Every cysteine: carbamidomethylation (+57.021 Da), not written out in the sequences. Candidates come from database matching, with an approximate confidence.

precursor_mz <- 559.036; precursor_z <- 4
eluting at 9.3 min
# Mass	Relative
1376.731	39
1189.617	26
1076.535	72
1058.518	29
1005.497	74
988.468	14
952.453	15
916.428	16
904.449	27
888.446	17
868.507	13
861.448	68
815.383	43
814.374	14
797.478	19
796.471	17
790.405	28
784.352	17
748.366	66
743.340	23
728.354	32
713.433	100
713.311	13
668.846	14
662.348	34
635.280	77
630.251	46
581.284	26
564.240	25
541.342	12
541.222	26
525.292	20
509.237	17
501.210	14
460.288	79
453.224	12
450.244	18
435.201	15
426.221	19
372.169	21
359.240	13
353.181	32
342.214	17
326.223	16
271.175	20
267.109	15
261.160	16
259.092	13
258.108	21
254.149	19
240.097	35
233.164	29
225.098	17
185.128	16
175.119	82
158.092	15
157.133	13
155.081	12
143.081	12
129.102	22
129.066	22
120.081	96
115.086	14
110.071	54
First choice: AAGAGNEAAALFLATNGAHVNHR
Confidence in the match: 0.99
Also possible: none found
Backbone bonds with an ion: 12 of 22
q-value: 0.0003
Precursor neutral mass: 2232.115 Da
Peaks accounted for: y1 175.119 | y3 426.221 | y4 525.292 | y5 662.348 | y7 790.405 | y8 904.449 | y9 1005.497 | y10 1076.535 | y11 1189.617 | y12 2+ 668.846 | b2 143.081 | b10 784.352 | y1-NH3 158.092 | y9-NH3 988.468 | y10-H2O 1058.518 | a2 115.086 | imm(H) 110.071 | imm(F) 120.081

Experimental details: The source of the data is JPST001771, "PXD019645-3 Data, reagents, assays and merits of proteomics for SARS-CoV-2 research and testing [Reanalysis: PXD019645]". Conditions of this sample: material: cells. Proteolytic enzyme: trypsin. The mass spectrometer used for acquisition was Orbitrap Fusion Lumos.